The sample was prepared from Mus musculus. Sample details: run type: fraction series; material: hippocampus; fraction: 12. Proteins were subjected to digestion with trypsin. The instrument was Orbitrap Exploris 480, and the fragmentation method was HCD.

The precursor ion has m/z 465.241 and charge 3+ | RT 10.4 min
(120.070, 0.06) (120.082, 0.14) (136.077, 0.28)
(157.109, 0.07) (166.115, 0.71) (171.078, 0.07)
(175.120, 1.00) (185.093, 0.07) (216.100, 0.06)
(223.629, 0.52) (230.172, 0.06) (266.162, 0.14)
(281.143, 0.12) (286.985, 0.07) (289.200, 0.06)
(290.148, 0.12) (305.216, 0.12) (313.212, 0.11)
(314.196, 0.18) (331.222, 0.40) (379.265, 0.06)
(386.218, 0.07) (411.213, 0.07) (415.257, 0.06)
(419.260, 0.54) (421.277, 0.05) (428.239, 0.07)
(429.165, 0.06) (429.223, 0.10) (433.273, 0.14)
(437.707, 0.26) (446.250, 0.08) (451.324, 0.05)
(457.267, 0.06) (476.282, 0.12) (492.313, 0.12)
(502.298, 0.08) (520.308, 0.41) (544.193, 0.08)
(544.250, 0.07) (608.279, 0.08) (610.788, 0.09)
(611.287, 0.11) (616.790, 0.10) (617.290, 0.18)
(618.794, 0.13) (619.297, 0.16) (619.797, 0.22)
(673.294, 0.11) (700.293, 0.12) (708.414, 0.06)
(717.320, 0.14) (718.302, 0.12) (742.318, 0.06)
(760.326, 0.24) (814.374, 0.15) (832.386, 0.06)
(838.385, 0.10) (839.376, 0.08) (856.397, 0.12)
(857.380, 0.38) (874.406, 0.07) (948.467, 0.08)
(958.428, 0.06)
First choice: (tmtpro)-NTPSEDDRR
Confidence: 0.99
Elemental formula: C49[13C]7H93N17[15N]2O22 | Calculated mass: 1392.6918 Da | Cleavages seen: 6 of 8 | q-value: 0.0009 | Protein match: Brefeldin A-inhibited guanine nucleotide-exchange protein 3 (Arfgef3, Q3UGY8) | Location: 1954-1962 | Order not shown by the fragments: P3-E5
Fragment matches:
(120.070, 0.06)(unassigned) (120.082, 0.14)(unassigned) (136.077, 0.28)(unassigned)
(157.109, 0.07)(y1-18) (166.115, 0.71)(y2^2) (171.078, 0.07)(unassigned)
(175.120, 1.00)(y1) (185.093, 0.07)(internal-PS) (216.100, 0.06)(unassigned)
(223.629, 0.52)(y3^2) (230.172, 0.06)(unassigned) (266.162, 0.14)(unassigned)
(281.143, 0.12)(y4^2) (286.985, 0.07)(unassigned) (289.200, 0.06)(unassigned)
(290.148, 0.12)(unassigned) (305.216, 0.12)(whole tag) (313.212, 0.11)(y2-18)
(314.196, 0.18)(y2-17) (331.222, 0.40)(y2) (379.265, 0.06)(unassigned)
(386.218, 0.07)(unassigned) (411.213, 0.07)(unassigned) (415.257, 0.06)(unassigned)
(419.260, 0.54)(b1) (421.277, 0.05)(unassigned) (428.239, 0.07)(y3-18)
(429.165, 0.06)(internal-PSED) (429.223, 0.10)(y3-17) (433.273, 0.14)(unassigned)
(437.707, 0.26)(y7^2) (446.250, 0.08)(y3) (451.324, 0.05)(unassigned)
(457.267, 0.06)(unassigned) (476.282, 0.12)(unassigned) (492.313, 0.12)(a2)
(502.298, 0.08)(b2-18) (520.308, 0.41)(b2) (544.193, 0.08)(internal-PSEDD)
(544.250, 0.07)(y4-17) (608.279, 0.08)(unassigned) (610.788, 0.09)(unassigned)
(611.287, 0.11)(unassigned) (616.790, 0.10)(unassigned) (617.290, 0.18)(unassigned)
(618.794, 0.13)(unassigned) (619.297, 0.16)(unassigned) (619.797, 0.22)(unassigned)
(673.294, 0.11)(y5-17) (700.293, 0.12)(internal-PSEDDR) (708.414, 0.06)(unassigned)
(717.320, 0.14)(unassigned) (718.302, 0.12)(unassigned) (742.318, 0.06)(unassigned)
(760.326, 0.24)(y6-17) (814.374, 0.15)(unassigned) (832.386, 0.06)(unassigned)
(838.385, 0.10)(unassigned) (839.376, 0.08)(unassigned) (856.397, 0.12)(y7-18)
(857.380, 0.38)(y7-17) (874.406, 0.07)(y7) (948.467, 0.08)(b6)
(958.428, 0.06)(y8-17)